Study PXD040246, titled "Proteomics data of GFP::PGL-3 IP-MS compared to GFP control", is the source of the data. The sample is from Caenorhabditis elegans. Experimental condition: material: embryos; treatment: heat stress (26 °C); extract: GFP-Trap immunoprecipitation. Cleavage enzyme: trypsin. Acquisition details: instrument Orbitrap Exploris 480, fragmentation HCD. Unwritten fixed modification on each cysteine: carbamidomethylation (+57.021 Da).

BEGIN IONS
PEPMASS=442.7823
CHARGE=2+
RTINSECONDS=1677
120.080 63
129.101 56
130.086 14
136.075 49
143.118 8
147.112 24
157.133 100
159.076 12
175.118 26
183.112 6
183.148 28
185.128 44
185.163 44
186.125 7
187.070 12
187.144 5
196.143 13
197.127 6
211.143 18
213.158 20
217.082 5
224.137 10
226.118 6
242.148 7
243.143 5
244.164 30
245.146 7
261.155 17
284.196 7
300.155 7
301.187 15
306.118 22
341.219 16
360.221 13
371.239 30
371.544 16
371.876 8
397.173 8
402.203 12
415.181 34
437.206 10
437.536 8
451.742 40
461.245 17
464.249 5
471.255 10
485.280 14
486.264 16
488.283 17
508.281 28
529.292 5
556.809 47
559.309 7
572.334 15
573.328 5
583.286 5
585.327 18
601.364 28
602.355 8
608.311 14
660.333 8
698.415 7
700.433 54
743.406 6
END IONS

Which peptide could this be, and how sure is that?
AIVLQVNK (confidence 99%)

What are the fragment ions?
a2 = 157.13 | y1-H2O = 129.10 | y6 = 700.43 | b2 = 185.13 | y5 = 601.36 | y1 = 147.11 | y4 = 488.28 | y2 = 261.16 | VLQ internal = 341.22 | y5²⁺ = 301.19 | y1-NH3 = 130.09 | y3 = 360.22 | y4-NH3 = 471.26 | b3 = 284.20 | y2-H2O = 243.14